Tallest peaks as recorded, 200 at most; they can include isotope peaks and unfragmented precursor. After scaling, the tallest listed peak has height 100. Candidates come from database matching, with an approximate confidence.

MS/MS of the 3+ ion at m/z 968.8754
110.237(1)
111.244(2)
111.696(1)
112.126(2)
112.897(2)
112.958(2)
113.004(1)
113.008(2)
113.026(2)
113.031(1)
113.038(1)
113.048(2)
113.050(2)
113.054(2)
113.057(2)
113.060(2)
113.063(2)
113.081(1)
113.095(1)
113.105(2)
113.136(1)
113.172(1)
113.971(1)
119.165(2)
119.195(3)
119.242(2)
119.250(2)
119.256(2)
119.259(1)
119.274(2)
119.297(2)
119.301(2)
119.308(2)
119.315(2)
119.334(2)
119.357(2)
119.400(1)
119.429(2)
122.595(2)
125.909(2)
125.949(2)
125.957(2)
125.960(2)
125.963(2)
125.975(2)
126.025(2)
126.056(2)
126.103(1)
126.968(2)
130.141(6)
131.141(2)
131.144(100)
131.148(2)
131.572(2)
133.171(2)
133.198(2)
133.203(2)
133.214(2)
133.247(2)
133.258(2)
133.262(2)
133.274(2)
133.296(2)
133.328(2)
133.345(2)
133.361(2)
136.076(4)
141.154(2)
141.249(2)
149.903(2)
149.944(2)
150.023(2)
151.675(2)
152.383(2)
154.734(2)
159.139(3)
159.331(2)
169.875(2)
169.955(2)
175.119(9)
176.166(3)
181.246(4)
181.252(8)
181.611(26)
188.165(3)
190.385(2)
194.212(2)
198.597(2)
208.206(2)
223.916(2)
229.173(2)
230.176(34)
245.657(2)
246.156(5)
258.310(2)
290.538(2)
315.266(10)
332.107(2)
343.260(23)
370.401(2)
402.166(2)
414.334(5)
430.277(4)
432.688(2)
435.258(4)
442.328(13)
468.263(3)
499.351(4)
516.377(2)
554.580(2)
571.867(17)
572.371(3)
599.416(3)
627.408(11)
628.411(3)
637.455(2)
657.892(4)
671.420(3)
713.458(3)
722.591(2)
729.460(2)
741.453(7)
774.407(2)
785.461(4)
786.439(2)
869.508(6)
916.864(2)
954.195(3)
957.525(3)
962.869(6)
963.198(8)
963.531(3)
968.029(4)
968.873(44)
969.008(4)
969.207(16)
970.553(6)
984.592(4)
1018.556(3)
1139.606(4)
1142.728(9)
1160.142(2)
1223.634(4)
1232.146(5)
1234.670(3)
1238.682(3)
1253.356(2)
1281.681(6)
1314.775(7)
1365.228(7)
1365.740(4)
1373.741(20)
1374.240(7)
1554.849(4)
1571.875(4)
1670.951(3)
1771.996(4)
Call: (+229.16)-LVGQNQTYTVQEGDK(+229.16)NLQAIAR (firm)
Modified residues: a TMT 6/10/11-plex tag on the N-terminus and a TMT 6/10/11-plex tag on K15
Molecular formula: C120[13C]8H212N34[15N]2O40
Monoisotopic mass: 2903.5871 Da
Mass error: +6.0 ppm
Observed mass: 2903.604 Da
Annotated peaks: 131.14 -> tag reporter; 968.87 -> prec 3+; 343.26 -> b1; 571.87 -> y8 2+; 969.21 -> prec 3+ M+1; 442.33 -> b2; 627.41 -> b4; 315.27 -> a1; 1142.73 -> y8; 175.12 -> y1; 963.20 -> prec-H2O 3+ M+1; 1314.78 -> y10; 741.45 -> b5; 130.14 -> tag reporter; 869.51 -> b6; 962.87 -> prec-H2O 3+; 1281.68 -> y21 2+; 970.55 -> b7; 246.16 -> y2; 414.33 -> a2; 1232.15 -> y20 2+; 1571.88 -> y12; 1554.85 -> y12-NH3; 1223.63 -> y20-NH3 2+; 430.28 -> y4; 136.08 -> Y immonium; 1772.00 -> y14; 657.89 -> y10 2+; 499.35 -> b3; 1139.61 -> y18 2+; 785.46 -> y7; 713.46 -> a5; 1018.56 -> y16 2+; 671.42 -> y6; 628.41 -> b4 M+1; 572.37 -> y8 2+ M+1; 1670.95 -> y13; 963.53 -> prec-H2O 3+ M+2; 1234.67 -> b9; 786.44 -> y12 2+; 131.14 -> tag reporter; 131.15 -> tag reporter

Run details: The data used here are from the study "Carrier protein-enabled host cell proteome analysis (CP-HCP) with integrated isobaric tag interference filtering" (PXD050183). This sample is of Escherichia coli origin. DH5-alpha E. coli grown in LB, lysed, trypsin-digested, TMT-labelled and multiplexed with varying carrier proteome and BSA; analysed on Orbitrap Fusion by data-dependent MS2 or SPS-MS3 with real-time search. Recorded for this sample: strain: DH5-alpha; material: cell lysate digest; medium: LB broth. Cleavage enzyme: trypsin. The fragmentation method was HCD, and the measurements were made on Orbitrap Fusion.